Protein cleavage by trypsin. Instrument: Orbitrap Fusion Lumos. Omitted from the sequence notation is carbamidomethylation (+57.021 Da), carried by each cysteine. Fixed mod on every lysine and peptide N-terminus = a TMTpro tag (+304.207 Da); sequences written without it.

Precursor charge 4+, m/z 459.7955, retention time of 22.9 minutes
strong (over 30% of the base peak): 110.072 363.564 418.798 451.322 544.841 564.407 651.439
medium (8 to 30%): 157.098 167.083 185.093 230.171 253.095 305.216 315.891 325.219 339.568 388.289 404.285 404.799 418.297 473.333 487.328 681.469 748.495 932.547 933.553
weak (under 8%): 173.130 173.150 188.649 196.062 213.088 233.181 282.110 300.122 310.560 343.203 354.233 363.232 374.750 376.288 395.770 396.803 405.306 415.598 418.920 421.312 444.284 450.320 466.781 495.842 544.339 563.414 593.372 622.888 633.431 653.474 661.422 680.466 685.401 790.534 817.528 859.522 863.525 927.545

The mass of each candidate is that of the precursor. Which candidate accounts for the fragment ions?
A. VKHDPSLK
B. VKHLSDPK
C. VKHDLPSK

A
Matched b and y ions: 13 for A, 6 for B and 10 for C.

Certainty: 99%
Matched peaks:
m/z 418.798: b2++
m/z 110.072: imm H
m/z 451.322: y1
m/z 544.841: b4++
m/z 363.564: b4+++
m/z 651.439: y3
m/z 564.407: y2
m/z 404.285: b1
m/z 305.216: whole tag
m/z 748.495: y4
m/z 185.093: internal-PS
m/z 157.098: internal-PS-CO
m/z 487.328: b3++
m/z 253.095: internal-HD
m/z 325.219: b3+++
m/z 167.083: internal-PS-H2O
m/z 374.750: y4++
m/z 376.288: a1
m/z 685.401: internal-KHD
m/z 633.431: y3-H2O
m/z 213.088: internal-DP
m/z 300.122: internal-DPS
m/z 282.110: internal-DPS-H2O
m/z 593.372: b5++
m/z 863.525: y5